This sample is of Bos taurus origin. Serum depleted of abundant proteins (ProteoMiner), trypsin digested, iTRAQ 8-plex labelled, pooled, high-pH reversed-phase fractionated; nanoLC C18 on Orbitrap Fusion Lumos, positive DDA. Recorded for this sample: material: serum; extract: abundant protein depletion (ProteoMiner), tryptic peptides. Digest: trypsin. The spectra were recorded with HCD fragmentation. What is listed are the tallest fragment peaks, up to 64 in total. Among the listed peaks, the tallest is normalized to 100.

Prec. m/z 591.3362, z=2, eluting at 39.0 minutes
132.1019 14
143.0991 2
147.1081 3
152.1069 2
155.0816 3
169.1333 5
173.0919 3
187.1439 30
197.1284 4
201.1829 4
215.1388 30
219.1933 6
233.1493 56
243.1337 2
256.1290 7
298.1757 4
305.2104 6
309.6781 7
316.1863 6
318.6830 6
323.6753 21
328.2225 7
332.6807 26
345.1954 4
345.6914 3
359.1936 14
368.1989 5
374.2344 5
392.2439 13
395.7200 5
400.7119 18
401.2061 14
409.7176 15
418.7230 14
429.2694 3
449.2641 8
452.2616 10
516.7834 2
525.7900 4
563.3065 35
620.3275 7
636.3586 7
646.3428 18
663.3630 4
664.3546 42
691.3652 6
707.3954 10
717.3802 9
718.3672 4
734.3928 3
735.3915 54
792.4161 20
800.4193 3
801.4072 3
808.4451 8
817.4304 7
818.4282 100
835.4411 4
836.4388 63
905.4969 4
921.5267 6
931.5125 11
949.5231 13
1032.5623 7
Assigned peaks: 132.10 [y_1], 155.08 [int. TA-H2O], 173.09 [int. TA], 215.14 [y_2-H2O], 233.15 [y_2], 298.18 [int. TLT-H2O], 305.21 [tag ion], 316.19 [int. TLT], 328.22 [y_3-H2O], 392.24 [b_1], 429.27 [y_4-H2O], 449.26 [b_2], 563.31 [b_3], 636.36 [a_4], 646.34 [b_4-H2O], 664.35 [b_4], 707.40 [a_5], 717.38 [b_5-H2O], 718.37 [b_5-NH3], 735.39 [b_5], 808.45 [a_6], 818.43 [b_6-H2O], 836.44 [b_6], 921.53 [a_7], 931.51 [b_7-H2O], 949.52 [b_7], 1032.56 [b_8-H2O]
Peptide: [+304.2054]-SGNTATLTI
Reliability: 0.99
Modifications: an iTRAQ 8-plex tag on the N-terminus; Molecular formula: C43[13C]7H88N13[15N]O18; Monoisotopic mass: 1180.6606 Da; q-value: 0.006; Precursor neutral mass: 1180.658 Da; Specificity: one end was not made by the enzyme; Order taken from the database: none